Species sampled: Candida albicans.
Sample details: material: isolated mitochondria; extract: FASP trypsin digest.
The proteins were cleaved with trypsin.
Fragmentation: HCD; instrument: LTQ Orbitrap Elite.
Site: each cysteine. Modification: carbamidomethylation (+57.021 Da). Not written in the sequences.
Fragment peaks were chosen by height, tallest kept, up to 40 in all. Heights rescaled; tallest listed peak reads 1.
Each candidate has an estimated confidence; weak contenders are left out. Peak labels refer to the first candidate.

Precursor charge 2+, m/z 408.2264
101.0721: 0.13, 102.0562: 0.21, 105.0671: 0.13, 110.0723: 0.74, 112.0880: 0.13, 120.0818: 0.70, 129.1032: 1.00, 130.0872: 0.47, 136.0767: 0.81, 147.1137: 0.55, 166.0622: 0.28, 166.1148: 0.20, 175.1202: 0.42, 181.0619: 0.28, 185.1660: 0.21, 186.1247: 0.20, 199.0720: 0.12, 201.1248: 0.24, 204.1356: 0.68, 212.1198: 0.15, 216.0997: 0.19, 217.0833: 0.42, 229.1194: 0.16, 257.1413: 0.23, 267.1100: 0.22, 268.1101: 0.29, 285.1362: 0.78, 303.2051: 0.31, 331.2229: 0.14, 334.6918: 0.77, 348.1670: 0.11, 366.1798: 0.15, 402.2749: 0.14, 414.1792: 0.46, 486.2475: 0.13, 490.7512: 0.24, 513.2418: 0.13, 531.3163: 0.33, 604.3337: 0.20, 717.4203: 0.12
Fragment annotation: {"102.0562": "Imm-E", "110.0723": "Imm-H", "120.0818": "Imm-F", "129.1032": "y1-18", "130.0872": "y1-17", "147.1137": "y1", "186.1247": "y2-18", "201.1248": "internal-EV-28", "204.1356": "y2", "229.1194": "internal-EV", "257.1413": "a2", "267.1100": "internal-HE", "285.1362": "b2", "303.2051": "y3", "334.6918": "y6^2", "348.1670": "internal-HEV-18", "366.1798": "internal-HEV", "402.2749": "y4", "414.1792": "b3", "531.3163": "y5"}
Proposed sequence: FHEVVGK
ID confidence: very high, 99%
Formula: C38H58N10O10
Precursor error: +5.5 ppm
Matched intensity: 64%
Backbone bonds with an ion: 6 of 6
Precursor neutral mass: 814.438 Da
Order not fixed by the main ion series: none